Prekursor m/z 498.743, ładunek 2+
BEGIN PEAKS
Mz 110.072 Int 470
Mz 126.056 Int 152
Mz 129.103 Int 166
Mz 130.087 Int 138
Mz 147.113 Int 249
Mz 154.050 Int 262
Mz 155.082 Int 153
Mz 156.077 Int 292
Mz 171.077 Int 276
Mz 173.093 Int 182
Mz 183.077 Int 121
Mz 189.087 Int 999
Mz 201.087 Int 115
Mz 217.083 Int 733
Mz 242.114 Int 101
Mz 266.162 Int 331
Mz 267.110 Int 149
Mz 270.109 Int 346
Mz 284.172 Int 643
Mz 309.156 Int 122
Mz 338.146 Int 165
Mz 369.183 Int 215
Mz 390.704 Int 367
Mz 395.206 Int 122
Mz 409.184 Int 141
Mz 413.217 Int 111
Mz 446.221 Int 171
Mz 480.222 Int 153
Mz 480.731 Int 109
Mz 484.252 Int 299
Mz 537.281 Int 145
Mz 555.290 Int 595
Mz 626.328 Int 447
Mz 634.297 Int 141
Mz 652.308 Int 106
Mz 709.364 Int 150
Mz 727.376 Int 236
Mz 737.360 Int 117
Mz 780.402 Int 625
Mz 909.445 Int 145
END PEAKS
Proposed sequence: SEAT[-18.0106]AAAEHK
ID confidence: 70%
Could also be: something else, probability 30%
Observed mass: 995.471 Da
Marked peaks: 110.072 (Imm-H); 129.103 (y1-18); 130.087 (y1-17); 147.113 (y1); 155.082 (int. AT[-18.0106]); 173.093 (int. EA-28); 183.077 (int. EA-18); 189.087 (a2); 201.087 (int. EA); 217.083 (b2); 266.162 (y2-18); 267.110 (int. EH); 270.109 (b3-18); 284.172 (y2); 338.146 (int. AEH); 390.704 (y8^2+); 395.206 (y3-18); 409.184 (int. AAEH); 413.217 (y3); 446.221 (y9-18^2+); 484.252 (y4); 537.281 (y5-18); 555.290 (y5); 626.328 (y6); 709.364 (y7); 780.402 (y8); 909.445 (y9)

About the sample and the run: Biological source: Homo sapiens. Enzyme: trypsin. Peptides were fragmented with HCD and the spectra were recorded on Q Exactive.